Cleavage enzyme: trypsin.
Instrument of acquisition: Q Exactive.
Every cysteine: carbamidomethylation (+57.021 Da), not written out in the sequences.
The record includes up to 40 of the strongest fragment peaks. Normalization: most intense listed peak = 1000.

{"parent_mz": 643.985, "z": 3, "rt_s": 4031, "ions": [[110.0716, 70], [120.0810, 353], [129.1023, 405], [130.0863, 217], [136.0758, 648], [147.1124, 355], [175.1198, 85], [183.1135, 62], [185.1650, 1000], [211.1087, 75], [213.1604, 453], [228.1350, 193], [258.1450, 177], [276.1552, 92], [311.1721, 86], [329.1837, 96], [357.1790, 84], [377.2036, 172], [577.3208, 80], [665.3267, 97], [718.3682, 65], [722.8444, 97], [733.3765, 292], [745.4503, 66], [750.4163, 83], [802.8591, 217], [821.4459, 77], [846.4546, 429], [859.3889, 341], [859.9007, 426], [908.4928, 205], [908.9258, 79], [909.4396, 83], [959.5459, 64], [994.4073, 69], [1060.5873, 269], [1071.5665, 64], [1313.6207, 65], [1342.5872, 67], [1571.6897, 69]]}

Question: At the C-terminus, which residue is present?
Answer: Lysine, i.e. K.

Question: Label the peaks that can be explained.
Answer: a2 185.1650, Imm-Y 136.0758, b2 213.1604, y1-H2O 129.1023, y1 147.1124, Imm-F 120.0810, y14 2+ 859.3889, y13 2+ 802.8591, y1-NH3 130.0863, y2-H2O 258.1450, y3 377.2036, y11 2+ 665.3267, y12 2+ 722.8444, y2 276.1552, y5 577.3208, y15 2+ 908.9258

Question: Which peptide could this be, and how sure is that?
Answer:
1. IVLCDNRDGYFSLTEK 0.99

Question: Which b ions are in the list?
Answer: b2.